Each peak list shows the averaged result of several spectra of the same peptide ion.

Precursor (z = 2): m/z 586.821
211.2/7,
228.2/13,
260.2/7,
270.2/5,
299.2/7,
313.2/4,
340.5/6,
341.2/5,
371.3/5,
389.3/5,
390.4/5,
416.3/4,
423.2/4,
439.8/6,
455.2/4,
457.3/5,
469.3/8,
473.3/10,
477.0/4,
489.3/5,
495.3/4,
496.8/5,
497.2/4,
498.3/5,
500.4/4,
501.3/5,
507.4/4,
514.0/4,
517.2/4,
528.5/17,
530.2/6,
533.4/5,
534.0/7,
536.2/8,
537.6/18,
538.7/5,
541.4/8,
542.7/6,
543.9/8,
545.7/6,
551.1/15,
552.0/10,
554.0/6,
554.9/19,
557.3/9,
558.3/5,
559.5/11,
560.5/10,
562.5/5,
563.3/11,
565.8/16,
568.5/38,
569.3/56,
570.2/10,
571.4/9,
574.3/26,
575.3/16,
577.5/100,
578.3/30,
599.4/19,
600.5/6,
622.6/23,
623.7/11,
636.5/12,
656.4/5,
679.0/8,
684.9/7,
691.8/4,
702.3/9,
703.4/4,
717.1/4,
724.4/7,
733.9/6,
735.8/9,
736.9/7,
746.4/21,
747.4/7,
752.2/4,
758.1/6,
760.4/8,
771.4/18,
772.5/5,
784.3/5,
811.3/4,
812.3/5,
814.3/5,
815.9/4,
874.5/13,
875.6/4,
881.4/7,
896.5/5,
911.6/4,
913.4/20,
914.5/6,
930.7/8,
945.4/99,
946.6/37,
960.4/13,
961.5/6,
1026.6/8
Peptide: VQAQM[Oxidation]PLELK [0.99]
PTMs: oxidation on M5
Molecular formula: C51H89N13O16S
Explained intensity: 42%
Fragment assignments:
m/z 577.5: prec-18^2+
m/z 945.4: y8
m/z 946.6: y8 isotope
m/z 574.3: b5
m/z 746.4: y6
m/z 913.4: b8
m/z 599.4: y5
m/z 537.6: y9^2+
m/z 528.5: y9-18^2+
m/z 228.2: b2
m/z 874.5: y7
m/z 473.3: y8^2+
m/z 557.3: b5-17
m/z 1026.6: b9
m/z 211.2: b2-17
m/z 747.4: y6 isotope
m/z 260.2: y2
m/z 299.2: b3
m/z 600.5: y5 isotope
m/z 914.5: b8 isotope
m/z 896.5: b8-17
m/z 389.3: y3
m/z 875.6: y7 isotope

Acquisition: Sample species: Schizosaccharomyces pombe. Spectra were acquired by CID fragmentation. Fragment masses are of low resolution, good to about 0.5 m/z.